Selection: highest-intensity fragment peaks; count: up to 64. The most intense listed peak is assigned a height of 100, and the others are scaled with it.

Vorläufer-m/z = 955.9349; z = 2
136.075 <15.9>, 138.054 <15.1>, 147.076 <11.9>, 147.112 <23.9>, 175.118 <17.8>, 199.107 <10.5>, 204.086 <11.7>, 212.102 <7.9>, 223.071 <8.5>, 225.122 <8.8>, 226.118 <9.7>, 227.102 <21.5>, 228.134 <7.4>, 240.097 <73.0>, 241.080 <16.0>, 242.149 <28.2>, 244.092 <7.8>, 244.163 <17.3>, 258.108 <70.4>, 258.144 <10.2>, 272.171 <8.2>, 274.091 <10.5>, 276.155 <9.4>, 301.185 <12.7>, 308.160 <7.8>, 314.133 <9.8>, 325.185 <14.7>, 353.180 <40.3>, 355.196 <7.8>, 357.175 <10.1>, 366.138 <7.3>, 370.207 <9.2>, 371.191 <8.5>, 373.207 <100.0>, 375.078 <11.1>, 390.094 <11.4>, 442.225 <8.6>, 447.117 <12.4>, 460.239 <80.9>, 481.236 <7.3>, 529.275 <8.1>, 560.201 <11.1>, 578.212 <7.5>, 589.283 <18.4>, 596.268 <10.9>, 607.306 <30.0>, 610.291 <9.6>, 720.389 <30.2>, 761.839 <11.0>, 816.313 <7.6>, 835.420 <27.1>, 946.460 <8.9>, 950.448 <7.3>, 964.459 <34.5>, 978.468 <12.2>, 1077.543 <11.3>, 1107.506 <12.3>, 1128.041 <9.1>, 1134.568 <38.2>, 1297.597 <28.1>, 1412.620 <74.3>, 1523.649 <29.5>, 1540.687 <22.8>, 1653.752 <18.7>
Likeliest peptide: EQLQDM(diox)GLEDLFSPEK
Estimated probability: 90%
Mods: dioxidation on M6; Monoisotopic mass: 1909.8615 Da; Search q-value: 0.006; Taxon: Bos taurus; Measured neutral mass: 1909.855 Da; Order taken from the database: E1-Q2
Fragment matches:
147.112  y1
199.107  int PE-CO
227.102  int PE
240.097  b2-H2O
241.080  b2-NH3
242.149  int QL
244.092  int QD
258.108  b2
258.144  y2-H2O
276.155  y2
314.133  int SPE
353.180  b3-H2O
355.196  y3-H2O
357.175  int LQD
370.207  int QLQ
371.191  b3
373.207  y3
442.225  y4-H2O
460.239  y4
481.236  b4-H2O
596.268  b5-H2O
607.306  y5
720.389  y6
761.839  y13-H2O^2+
816.313  b7-H2O
835.420  y7
964.459  y8
1077.543  y9
1134.568  y10
1297.597  y11
1412.620  y12
1523.649  y13-NH3
1540.687  y13
1653.752  y14

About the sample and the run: Organisms in this study: Aedes aegypti and Dengue virus. Enzymatic digestion was performed using trypsin.